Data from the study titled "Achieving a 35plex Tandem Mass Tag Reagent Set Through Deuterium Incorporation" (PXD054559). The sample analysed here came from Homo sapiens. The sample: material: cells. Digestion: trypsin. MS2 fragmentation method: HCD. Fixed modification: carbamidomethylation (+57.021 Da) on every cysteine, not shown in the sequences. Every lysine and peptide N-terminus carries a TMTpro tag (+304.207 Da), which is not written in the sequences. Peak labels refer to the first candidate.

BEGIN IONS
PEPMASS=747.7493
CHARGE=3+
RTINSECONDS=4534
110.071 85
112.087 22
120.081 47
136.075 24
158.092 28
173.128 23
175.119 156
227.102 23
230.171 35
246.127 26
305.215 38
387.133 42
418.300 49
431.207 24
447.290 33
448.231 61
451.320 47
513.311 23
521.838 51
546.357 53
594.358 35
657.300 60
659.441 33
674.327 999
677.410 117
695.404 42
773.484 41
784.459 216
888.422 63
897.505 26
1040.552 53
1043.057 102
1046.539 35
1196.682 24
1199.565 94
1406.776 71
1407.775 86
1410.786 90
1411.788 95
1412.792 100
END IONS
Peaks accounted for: y1 = 175.119; y3 = 448.231; y5 = 674.327; y7 = 888.422; y10 = 1199.565; b1 = 418.300; b2 = 546.357; b3 = 659.441; b4 = 773.484; b6^2 = 521.838; b9^2 = 677.410; b11^2 = 784.459; b13^2 = 897.505; y1-NH3 = 158.092; y3-NH3 = 431.207; y5-NH3 = 657.300; int. PE = 227.102; int. PEC = 387.133; immonium R-NH3 = 112.087; intact tag = 305.215
Sequences that fit:
- LQLNLRPVDVDPECLR [99%]
Chemical formula: C91[13C]7H166N26[15N]2O29S; Theoretical neutral mass: 2240.2272 Da; Precursor mass error: -0.5 ppm; Share of listed intensity explained: 67%; Cleavages seen: 9 of 15; Precursor neutral mass: 2240.226 Da; Residues whose order the peaks leave open: L5-R6, P7-D9, V10-D11, P12-E13, C14-L15